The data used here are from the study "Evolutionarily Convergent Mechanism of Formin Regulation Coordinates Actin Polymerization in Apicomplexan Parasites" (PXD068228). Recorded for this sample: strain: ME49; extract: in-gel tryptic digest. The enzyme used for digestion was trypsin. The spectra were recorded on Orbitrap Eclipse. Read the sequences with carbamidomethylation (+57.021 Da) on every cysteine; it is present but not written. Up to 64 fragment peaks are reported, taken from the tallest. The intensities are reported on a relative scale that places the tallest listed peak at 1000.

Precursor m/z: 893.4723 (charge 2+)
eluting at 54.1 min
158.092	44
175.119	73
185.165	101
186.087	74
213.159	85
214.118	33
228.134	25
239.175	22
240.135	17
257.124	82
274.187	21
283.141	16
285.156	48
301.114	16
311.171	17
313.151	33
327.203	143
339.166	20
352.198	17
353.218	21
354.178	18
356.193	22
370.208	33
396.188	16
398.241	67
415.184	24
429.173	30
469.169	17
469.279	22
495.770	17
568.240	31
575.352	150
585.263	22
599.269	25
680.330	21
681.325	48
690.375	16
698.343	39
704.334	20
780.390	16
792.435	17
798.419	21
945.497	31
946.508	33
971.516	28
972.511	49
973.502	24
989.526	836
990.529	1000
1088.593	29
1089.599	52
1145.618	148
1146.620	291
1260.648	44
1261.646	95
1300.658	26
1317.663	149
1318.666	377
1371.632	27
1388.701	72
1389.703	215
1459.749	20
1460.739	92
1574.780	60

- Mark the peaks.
  158.09 y1-NH3, 175.12 y1, 185.17 a2, 186.09 internal NA, 213.16 b2, 214.12 internal VN, 257.12 internal NAA, 274.19 y2, 285.16 internal VNA, 301.11 internal AGDG, 327.20 b3, 356.19 internal VNAA, 398.24 b4, 415.18 internal PTTD, 469.28 b5, 575.35 y5, 680.33 b8-H2O, 681.33 b8-NH3, 690.38 y6, 698.34 b8, 780.39 b9-NH3, 971.52 y9-H2O, 989.53 y9, 990.53 y9 M+1, 1088.59 y10, 1145.62 y11, 1260.65 y12, 1317.66 y13, 1388.70 y14, 1459.75 y15

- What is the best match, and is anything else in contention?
  LVNAAGDGVPTTDTTVVR
Confidence: 0.99

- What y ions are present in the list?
  y1, y2, y5, y6, y9, y10, y11, y12, y13, y14 and y15.

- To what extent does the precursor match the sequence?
  m/z (calc) = 893.4707; error = +1.8 ppm.

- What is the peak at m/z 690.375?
  Ion: y6. m/z: 690.375. Corresponds to the last 6 residues (DTTVVR), charge 1+.